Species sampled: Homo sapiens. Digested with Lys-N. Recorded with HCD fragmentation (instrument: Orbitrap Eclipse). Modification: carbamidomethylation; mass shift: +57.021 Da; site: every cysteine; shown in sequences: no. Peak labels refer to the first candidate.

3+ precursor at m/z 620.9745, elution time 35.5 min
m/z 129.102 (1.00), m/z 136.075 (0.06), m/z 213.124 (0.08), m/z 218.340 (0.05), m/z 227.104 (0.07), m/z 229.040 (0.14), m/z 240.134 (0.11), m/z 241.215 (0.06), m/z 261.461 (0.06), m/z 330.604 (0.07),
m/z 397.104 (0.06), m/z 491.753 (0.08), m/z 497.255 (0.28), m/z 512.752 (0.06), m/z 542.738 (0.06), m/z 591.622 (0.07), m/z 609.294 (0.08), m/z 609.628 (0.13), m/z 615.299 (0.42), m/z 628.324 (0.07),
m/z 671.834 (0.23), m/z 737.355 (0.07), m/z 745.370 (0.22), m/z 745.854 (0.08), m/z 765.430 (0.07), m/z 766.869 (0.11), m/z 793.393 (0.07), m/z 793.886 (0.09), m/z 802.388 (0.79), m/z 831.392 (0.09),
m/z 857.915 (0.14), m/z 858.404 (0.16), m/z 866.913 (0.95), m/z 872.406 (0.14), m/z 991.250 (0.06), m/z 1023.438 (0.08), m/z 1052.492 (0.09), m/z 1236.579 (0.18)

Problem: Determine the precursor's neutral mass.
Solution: Mass (neutral) 1859.902 Da, computed as (m/z − 1.00728) × 3.

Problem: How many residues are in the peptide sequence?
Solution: Its length is 15 residues.

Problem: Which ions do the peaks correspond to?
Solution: 497.255: y4+; 491.753: y8++; 628.324: y10++; 671.834: y11++; 745.370: y12++; 802.388: y13++; 866.913: y14++; 793.393: y13-H2O++; 793.886: y13-NH3++; 857.915: y14-H2O++; 858.404: y14-NH3++; 240.134: b2-H2O+; 615.299: prec-NH3+++

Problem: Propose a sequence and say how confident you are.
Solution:
#1 KENFSCLTRLDHNRA (confidence 99%)